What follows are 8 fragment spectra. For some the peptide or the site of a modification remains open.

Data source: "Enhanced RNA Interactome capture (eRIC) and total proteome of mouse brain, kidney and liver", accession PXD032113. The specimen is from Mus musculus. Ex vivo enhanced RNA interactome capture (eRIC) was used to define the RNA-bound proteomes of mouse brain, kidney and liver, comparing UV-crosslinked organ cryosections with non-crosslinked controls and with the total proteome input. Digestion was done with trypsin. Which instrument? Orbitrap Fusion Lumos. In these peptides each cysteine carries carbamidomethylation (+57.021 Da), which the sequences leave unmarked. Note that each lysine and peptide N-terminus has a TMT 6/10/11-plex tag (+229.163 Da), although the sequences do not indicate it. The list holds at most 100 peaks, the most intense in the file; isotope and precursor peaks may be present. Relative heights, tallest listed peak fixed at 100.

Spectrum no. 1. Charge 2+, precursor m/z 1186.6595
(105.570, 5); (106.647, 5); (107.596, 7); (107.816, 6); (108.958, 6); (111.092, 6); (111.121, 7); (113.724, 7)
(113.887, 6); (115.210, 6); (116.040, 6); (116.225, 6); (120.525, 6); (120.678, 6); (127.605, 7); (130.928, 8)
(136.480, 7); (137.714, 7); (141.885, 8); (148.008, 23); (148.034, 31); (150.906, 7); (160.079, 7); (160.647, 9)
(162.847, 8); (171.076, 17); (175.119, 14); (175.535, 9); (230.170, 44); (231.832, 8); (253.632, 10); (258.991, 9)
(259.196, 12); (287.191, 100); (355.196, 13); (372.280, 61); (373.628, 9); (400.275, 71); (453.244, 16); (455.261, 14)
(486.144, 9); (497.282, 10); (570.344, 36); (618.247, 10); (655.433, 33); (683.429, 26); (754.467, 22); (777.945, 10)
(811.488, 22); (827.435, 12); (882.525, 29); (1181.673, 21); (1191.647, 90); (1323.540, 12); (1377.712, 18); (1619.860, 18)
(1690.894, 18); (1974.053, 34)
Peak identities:
| m/z | ion |
|---|---|
| 175.12 | y(1) +R |
| 827.44 | y(9) |
| 1191.65 | y(13) |
| 1377.71 | y(15) +GE |
| 287.19 | b(1) +G |
| 400.28 | b(2) +L |
| 570.34 | b(4) +P[Oxidation]G |
| 683.43 | b(5) +I |
| 754.47 | b(6) +A |
| 811.49 | b(7) +G |
| 882.53 | b(8) +A |
| 1181.67 | b(11) +LGE |
| 259.20 | a(1) |
| 372.28 | a(2) |
| 655.43 | a(5) |
| 171.08 | int. P[Oxidation]G |
| 355.20 | int. P[Oxidation]GIA |
| 230.17 | intact tag |
Peptide matches:
- GLP[Oxidation]GIAGALGEPGPLGISGPP[Oxidation]GAR	20%
- GLP[Oxidation]GIAGALGEP[Oxidation]GPLGISGPPGAR	20%
Too few site-determining ions to place the modification firmly.

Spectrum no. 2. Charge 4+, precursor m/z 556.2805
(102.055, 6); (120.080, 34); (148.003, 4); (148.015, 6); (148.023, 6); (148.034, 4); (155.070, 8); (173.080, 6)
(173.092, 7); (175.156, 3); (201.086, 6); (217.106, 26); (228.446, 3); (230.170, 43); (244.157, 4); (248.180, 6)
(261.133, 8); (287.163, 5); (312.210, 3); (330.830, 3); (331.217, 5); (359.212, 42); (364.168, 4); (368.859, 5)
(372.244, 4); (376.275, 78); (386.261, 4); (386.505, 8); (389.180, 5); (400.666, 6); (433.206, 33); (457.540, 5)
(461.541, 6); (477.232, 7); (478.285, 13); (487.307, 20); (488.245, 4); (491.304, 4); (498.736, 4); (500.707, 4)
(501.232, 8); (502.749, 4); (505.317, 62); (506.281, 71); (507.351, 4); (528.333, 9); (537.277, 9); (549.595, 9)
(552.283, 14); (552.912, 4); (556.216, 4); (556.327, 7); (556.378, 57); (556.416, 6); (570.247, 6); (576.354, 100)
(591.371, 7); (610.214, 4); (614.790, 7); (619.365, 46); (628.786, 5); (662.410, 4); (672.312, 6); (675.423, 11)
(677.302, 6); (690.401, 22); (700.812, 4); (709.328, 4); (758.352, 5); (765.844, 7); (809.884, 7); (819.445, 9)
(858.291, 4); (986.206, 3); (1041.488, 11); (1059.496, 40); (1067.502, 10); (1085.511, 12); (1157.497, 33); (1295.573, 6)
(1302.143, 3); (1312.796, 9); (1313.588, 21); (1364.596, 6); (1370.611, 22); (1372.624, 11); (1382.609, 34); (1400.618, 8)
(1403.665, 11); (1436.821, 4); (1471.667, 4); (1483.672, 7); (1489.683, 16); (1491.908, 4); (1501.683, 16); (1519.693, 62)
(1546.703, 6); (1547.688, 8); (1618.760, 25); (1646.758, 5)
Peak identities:
| m/z | ion |
|---|---|
| 376.28 | y(1) +K |
| 505.32 | y(2) +E |
| 576.35 | y(3) +A |
| 675.42 | y(4) +V |
| 1403.67 | y(11) |
| 359.21 | b(1) +E |
| 506.28 | b(2) +F |
| 619.37 | b(3) +L |
| 690.40 | b(4) +A |
| 819.45 | b(5) +E |
| 1157.50 | b(8) +GQD[Cation:Ca] |
| 1313.59 | b(10) +VG |
| 1400.62 | b(11) +S |
| 1547.69 | b(12) +F |
| 1646.76 | b(13) +V |
| 487.31 | y(2)-H2O |
| 244.16 | y(2)-H2O^2 |
| 758.35 | y(12)-NH3^2 |
| 1295.57 | b(10)-H2O |
| 1382.61 | b(11)-H2O |
| 331.22 | a(1) |
| 478.29 | a(2) |
| 591.37 | a(3) |
| 662.41 | a(4) |
| 1372.62 | a(11) |
| 1519.69 | a(12) |
| 1618.76 | a(13) |
| 173.09 | int. AE-CO |
| 201.09 | int. AE |
| 102.06 | imm(E) |
| 120.08 | imm(F) |
| 230.17 | intact tag |
Peptide matches:
- EFLAEGQDVGSFVAEK plus a calcium ion in place of two protons (+37.947 Da), site not determined	90%

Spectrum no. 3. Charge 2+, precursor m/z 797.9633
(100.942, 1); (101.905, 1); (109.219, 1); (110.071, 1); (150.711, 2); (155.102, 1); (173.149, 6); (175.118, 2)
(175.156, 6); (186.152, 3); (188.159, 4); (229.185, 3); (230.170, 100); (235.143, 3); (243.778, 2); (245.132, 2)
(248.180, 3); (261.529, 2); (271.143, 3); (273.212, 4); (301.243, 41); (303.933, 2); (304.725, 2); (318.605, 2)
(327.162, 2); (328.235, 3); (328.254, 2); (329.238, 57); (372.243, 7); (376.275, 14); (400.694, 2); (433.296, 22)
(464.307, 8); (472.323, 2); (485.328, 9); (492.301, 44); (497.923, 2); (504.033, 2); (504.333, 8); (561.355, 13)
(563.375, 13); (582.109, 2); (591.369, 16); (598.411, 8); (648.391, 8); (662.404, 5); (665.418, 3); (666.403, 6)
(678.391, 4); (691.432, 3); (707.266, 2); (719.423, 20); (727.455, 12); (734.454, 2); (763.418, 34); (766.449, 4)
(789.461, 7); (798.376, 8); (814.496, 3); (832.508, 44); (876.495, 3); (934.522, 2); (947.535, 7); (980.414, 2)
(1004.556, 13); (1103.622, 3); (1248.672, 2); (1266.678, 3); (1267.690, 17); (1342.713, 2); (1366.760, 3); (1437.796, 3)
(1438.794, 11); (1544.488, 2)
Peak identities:
| m/z | ion |
|---|---|
| 376.28 | y(1) +K |
| 433.30 | y(2) +G |
| 504.33 | y(3) +A |
| 561.36 | y(4) +G |
| 662.40 | y(5) +T |
| 719.42 | y(6) +G |
| 832.51 | y(7) +L |
| 947.54 | y(8) +N[Deamidated] |
| 1004.56 | y(9) +G |
| 1103.62 | y(10) +V |
| 1266.68 | y(11) +Y |
| 329.24 | b(1) +V |
| 492.30 | b(2) +Y |
| 591.37 | b(3) +V |
| 648.39 | b(4) +G |
| 763.42 | b(5) +N[Deamidated] |
| 876.50 | b(6) +L |
| 814.50 | y(7)-H2O |
| 1248.67 | y(11)-H2O |
| 301.24 | a(1) |
| 464.31 | a(2) |
| 563.38 | a(3) |
| 230.17 | intact tag |
Peptide matches:
- VYVGN[Deamidated]LGTGAGK	99%

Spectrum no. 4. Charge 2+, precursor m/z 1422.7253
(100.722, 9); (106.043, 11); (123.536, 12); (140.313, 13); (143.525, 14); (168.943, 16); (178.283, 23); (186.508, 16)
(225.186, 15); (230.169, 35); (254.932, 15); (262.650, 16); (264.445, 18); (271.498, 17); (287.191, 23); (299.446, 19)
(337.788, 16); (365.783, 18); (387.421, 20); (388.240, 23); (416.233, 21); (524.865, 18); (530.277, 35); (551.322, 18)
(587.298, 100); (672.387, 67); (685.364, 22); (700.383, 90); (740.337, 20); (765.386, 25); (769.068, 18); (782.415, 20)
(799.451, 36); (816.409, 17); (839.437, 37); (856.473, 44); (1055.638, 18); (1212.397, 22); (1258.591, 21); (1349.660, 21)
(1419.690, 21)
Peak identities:
| m/z | ion |
|---|---|
| 685.36 | y(7) |
| 782.42 | y(8) +P |
| 839.44 | y(9) +G |
| 1419.69 | y(16) |
| 287.19 | b(1) +G |
| 416.23 | b(2) +E |
| 530.28 | b(3) +N |
| 587.30 | b(4) +G |
| 700.38 | b(5) +I |
| 799.45 | b(6) +V |
| 856.47 | b(7) +G |
| 765.39 | y(8)-NH3 |
| 388.24 | a(2) |
| 672.39 | a(5) |
| 230.17 | intact tag |
Peptide matches:
- GENGIVGPTGSVGAAGPSGPNGPP[Oxidation]GPVGSR	35%

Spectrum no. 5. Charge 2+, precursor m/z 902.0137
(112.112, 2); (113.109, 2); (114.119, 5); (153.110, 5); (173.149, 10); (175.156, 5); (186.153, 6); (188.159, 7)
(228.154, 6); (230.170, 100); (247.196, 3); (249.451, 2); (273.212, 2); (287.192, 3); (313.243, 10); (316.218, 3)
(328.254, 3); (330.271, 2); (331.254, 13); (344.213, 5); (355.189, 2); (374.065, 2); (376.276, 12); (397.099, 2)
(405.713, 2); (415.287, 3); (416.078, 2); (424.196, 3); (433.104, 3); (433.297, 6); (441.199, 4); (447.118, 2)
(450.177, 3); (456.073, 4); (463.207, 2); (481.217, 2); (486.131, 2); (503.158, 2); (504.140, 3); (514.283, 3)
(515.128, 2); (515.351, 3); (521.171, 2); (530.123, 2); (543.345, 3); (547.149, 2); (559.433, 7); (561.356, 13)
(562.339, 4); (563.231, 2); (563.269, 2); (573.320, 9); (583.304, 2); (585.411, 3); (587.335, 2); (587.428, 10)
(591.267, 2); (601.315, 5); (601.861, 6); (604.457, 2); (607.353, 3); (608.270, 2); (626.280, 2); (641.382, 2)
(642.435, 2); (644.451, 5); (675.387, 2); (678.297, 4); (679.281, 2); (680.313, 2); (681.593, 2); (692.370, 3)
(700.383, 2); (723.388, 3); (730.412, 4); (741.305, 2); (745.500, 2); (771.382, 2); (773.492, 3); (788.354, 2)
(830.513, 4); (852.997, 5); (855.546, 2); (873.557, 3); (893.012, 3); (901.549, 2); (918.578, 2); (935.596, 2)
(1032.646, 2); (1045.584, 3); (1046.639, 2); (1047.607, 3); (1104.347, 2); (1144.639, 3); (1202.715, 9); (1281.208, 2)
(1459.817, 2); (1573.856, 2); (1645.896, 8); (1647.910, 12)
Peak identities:
| m/z | ion |
|---|---|
| 376.28 | y(1) +K |
| 562.34 | y(3) +GE |
| 1032.65 | y(5) +P[Oxidation]K |
| 1202.72 | y(7) +P[Oxidation]G |
| 601.86 | y(7)^2 |
| 1459.82 | y(10) +P[Oxidation]GS |
| 730.41 | y(10)^2 |
| 287.19 | b(1) +G |
| 344.21 | b(2) +G |
| 514.28 | b(4) +P[Oxidation]G |
| 601.32 | b(5) +S |
| 771.38 | b(7) +P[Oxidation]G |
| 583.30 | b(5)-H2O |
| 316.22 | a(2) |
| 573.32 | a(5) |
| 893.01 | precursor-H2O^2 |
| 230.17 | intact tag |
Peptide matches:
- GGP[Oxidation]GSP[Oxidation]GP[Oxidation]KGEK	35%

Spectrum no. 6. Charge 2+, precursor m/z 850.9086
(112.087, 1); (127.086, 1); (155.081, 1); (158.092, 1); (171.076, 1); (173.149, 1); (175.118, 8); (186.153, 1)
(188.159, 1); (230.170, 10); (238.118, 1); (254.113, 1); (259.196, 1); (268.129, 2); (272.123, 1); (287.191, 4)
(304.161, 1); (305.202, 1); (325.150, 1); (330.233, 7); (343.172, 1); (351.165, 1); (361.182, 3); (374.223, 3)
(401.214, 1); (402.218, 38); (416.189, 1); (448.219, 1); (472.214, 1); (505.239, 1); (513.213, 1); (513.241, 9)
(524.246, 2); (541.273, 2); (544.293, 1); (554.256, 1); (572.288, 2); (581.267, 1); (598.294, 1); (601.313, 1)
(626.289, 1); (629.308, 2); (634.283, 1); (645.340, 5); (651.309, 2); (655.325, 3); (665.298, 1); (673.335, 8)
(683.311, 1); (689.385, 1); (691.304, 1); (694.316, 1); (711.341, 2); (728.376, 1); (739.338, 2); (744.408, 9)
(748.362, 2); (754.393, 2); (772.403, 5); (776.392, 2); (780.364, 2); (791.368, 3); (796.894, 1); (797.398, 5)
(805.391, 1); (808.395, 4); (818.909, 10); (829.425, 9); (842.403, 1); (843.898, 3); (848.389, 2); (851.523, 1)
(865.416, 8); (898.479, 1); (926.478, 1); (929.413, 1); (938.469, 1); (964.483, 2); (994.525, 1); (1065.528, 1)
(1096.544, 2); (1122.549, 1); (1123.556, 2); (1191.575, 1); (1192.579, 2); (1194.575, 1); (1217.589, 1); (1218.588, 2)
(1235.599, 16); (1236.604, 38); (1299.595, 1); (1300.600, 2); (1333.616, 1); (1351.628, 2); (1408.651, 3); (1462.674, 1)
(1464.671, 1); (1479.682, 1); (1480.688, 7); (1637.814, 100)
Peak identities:
| m/z | ion |
|---|---|
| 175.12 | y(1) +R |
| 304.16 | y(2) +E |
| 361.18 | y(3) +G |
| 929.41 | y(9) |
| 1299.60 | y(13) |
| 287.19 | b(1) +G |
| 402.22 | b(2) +D |
| 572.29 | b(4) +P[Oxidation]G |
| 673.34 | b(5) +T |
| 772.40 | b(6) +V |
| 829.43 | b(7) +G |
| 926.48 | b(8) +P |
| 1096.54 | b(10) +P[Oxidation]G |
| 158.09 | y(1)-NH3 |
| 343.17 | y(3)-H2O |
| 541.27 | y(5)-CH4SO |
| 598.29 | y(6)-CH4SO |
| 711.34 | y(7)-CH4SO |
| 808.40 | y(8)-CH4SO |
| 865.42 | y(9)-CH4SO |
| 964.48 | y(10)-CH4SO |
| 1065.53 | y(11)-CH4SO |
| 1122.55 | y(12)-CH4SO |
| 1235.60 | y(13)-CH4SO |
| 655.33 | b(5)-H2O |
| 754.39 | b(6)-H2O |
| 259.20 | a(1) |
| 374.22 | a(2) |
| 544.29 | a(4) |
| 645.34 | a(5) |
| 744.41 | a(6) |
| 898.48 | a(8) |
| 818.91 | precursor-CH4SO^2 |
| 254.11 | int. P[Oxidation]GT-H2O |
| 268.13 | int. GPP[Oxidation] |
| 272.12 | int. P[Oxidation]GT |
| 325.15 | int. GPP[Oxidation]G |
| 112.09 | imm(R-NH3) |
| 230.17 | intact tag |
Peptide matches:
- GDP[Oxidation]GTVGPP[Oxidation]GPM[Oxidation]GER	50%
- GDP[Oxidation]GTVGPP[Oxidation]GP[Oxidation]MGER	15%
Too few site-determining ions to place the modification firmly.

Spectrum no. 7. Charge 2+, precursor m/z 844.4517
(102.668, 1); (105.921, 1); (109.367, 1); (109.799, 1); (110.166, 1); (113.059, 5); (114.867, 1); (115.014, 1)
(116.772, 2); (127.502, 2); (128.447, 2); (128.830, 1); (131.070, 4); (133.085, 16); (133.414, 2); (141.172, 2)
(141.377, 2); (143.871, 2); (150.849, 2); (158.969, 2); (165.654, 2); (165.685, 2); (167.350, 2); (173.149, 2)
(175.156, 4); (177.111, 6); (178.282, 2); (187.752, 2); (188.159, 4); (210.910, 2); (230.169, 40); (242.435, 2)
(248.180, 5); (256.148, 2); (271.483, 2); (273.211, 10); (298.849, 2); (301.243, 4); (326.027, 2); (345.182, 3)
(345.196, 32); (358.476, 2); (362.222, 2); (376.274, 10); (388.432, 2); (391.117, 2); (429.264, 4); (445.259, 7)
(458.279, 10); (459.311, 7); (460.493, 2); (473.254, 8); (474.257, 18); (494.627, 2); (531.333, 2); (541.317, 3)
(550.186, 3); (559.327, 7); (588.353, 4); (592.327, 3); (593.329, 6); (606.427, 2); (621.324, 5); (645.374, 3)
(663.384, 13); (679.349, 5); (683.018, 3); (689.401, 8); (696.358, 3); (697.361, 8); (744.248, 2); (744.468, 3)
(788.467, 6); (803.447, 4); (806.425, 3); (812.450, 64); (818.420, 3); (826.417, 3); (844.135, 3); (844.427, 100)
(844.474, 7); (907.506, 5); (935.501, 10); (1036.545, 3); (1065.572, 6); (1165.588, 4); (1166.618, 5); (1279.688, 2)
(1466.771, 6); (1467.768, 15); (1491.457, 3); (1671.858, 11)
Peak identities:
| m/z | ion |
|---|---|
| 376.27 | y(1) +K |
| 345.20 | b(1) +D |
| 458.28 | b(2) +L |
| 559.33 | b(3) +T |
| 935.50 | b(6) +SW[Trp->Kynurenin]V |
| 1036.55 | b(7) +T |
| 1165.59 | b(8) +E |
| 459.31 | y(2)-CH4SO |
| 588.35 | y(3)-CH4SO |
| 689.40 | y(4)-CH4SO |
| 788.47 | y(5)-CH4SO |
| 1065.57 | y(7)-CH4SO |
| 1166.62 | y(8)-CH4SO |
| 541.32 | b(3)-H2O |
| 818.42 | b(5)-H2O |
| 531.33 | a(3) |
| 907.51 | a(6) |
| 812.45 | precursor-CH4SO^2 |
| 230.17 | intact tag |
Peptide matches:
- DLTSW[Trp->Kynurenin]VTEM[Oxidation]K	90%

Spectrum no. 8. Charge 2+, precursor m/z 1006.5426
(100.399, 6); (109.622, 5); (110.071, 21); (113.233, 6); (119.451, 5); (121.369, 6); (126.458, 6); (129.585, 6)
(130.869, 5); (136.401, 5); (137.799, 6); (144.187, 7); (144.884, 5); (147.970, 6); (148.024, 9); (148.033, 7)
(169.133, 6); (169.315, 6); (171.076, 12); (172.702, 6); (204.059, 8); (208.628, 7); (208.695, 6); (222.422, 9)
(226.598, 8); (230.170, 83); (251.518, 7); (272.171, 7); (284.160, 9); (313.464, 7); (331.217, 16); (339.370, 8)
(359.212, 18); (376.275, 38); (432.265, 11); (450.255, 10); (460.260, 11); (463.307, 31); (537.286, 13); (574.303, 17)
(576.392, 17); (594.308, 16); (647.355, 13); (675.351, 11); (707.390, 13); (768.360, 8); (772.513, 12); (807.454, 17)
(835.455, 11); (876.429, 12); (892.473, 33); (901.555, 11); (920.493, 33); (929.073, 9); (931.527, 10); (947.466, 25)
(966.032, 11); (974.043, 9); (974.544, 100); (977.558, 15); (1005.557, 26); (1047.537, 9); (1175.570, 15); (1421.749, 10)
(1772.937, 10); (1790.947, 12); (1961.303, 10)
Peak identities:
| m/z | ion |
|---|---|
| 376.28 | y(1) +K |
| 463.31 | y(2) +S |
| 576.39 | y(3) +L |
| 359.21 | b(1) +E |
| 460.26 | b(2) +T |
| 574.30 | b(3) +N |
| 675.35 | b(4) +T |
| 876.43 | b(6) +NS |
| 947.47 | b(7) +A |
| 1175.57 | b(9) +VE |
| 772.51 | y(5)-CH4SO |
| 901.56 | y(6)-CH4SO |
| 331.22 | a(1) |
| 432.27 | a(2) |
| 647.36 | a(4) |
| 974.04 | precursor-CH4SO^2 |
| 230.17 | intact tag |
| 974.54 | precursor-CH4SO^2 13C |
Peptide matches:
- ETNTNSAVEM[Oxidation]ILSK selected as M+1	99%